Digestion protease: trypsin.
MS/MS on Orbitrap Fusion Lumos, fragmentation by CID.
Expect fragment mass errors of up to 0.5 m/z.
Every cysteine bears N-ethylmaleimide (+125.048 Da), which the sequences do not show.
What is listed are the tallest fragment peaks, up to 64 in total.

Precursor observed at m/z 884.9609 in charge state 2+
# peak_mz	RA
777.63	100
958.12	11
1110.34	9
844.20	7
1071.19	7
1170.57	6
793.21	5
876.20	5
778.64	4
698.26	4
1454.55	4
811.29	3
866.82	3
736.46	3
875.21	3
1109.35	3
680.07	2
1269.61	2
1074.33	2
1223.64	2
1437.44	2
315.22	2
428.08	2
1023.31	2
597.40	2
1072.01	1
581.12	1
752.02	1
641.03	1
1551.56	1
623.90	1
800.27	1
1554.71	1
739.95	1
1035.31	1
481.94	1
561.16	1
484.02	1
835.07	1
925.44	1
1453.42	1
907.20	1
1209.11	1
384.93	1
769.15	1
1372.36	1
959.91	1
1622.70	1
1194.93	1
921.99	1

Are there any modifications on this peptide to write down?
No reportable modification.

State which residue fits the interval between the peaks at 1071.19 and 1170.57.
Peak-to-peak difference 99.38; matches valine (V), residue mass 99.07.

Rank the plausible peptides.
TIPGMVVINPADDVEAK (0.99)

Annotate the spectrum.
b7-H2O+ at 680.07, b7+ at 698.26, y15++ at 777.63, b8-H2O+ at 793.21, b8+ at 811.29, y8+ at 844.20, y9+ at 958.12, y10+ at 1071.19, y10+ M+1 at 1072.01, y11+ at 1170.57, y12+ at 1269.61

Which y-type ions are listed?
y8, y9, y10, y11, y12 and y15.